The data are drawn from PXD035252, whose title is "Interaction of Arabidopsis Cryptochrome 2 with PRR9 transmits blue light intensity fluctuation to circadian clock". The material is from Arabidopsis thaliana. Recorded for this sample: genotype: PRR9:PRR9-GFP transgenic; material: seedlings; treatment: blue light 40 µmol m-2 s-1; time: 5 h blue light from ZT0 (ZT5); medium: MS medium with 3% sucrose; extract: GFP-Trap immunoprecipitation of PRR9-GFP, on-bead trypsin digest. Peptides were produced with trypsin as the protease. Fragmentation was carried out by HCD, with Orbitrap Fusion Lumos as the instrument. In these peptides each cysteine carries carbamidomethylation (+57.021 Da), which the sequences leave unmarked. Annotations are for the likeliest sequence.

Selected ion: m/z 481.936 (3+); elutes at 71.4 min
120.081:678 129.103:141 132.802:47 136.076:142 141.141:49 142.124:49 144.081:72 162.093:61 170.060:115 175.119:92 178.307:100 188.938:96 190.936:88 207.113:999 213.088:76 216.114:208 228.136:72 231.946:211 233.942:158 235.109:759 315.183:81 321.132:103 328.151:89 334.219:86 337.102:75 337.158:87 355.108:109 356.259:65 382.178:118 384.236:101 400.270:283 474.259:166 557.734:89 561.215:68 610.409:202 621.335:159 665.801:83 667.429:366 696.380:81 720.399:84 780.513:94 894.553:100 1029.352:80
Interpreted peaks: 120.081 [imm. F], 175.119 [y1], 207.113 [a2], 228.136 [internal LN], 235.109 [b2], 334.219 [y6(2+)], 400.270 [y3], 610.409 [y5], 667.429 [y6], 780.513 [y7], 894.553 [y8]
Sequences that fit: {"SFSDLNLGPIPKR": "99%"}
Intensity explained: 53%
Bonds covered: 7 of 12
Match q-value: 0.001
Order taken from the database: S1-F2, S3-L5, P9-I10, P11-K12